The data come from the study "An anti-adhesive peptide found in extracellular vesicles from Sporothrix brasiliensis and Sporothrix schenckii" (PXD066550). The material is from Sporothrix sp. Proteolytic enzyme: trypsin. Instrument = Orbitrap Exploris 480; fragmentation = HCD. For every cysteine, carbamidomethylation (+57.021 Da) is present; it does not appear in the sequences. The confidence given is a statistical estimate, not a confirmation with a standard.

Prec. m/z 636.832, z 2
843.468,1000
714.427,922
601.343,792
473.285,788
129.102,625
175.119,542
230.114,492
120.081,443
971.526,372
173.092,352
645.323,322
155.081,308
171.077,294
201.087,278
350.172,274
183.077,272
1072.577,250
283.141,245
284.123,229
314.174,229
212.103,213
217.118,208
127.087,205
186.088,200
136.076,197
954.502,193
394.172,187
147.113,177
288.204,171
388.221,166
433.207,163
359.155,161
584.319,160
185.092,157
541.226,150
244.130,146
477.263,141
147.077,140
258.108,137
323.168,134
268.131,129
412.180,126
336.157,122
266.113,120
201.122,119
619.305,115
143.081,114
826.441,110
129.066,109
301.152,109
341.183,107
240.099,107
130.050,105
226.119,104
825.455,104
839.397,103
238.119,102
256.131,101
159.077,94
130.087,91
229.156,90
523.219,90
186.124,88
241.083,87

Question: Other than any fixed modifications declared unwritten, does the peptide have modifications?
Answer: None to report.

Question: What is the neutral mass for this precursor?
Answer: Taking the proton mass 1.00728 off the m/z and then multiplying by 2 gives 1271.649 Da.

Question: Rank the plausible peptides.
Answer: {"EATQELQGQLR": 0.99}

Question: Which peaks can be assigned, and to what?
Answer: 843.47 is y7, 714.43 is y6, 601.34 is y5, 473.29 is y4, 175.12 is y1, 230.11 is int(TQ), 971.53 is y8, 173.09 is a2, 201.09 is b2, 183.08 is b2-H2O, 1072.58 is y9, 283.14 is int(ATQ-H2O), 284.12 is b3-H2O, 212.10 is int(TQ-H2O), 186.09 is int(QG), 954.50 is y8-NH3, 288.20 is y2, 359.16 is int(TQE), 584.32 is y5-NH3, 541.23 is b5-H2O, 477.26 is y8-H2O 2+, 258.11 is int(QE), 412.18 is b4-H2O, 826.44 is y7-NH3, 301.15 is int(ATQ), 240.10 is int(QE-H2O), 825.46 is y7-H2O, 839.40 is b8-H2O

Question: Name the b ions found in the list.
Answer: b2.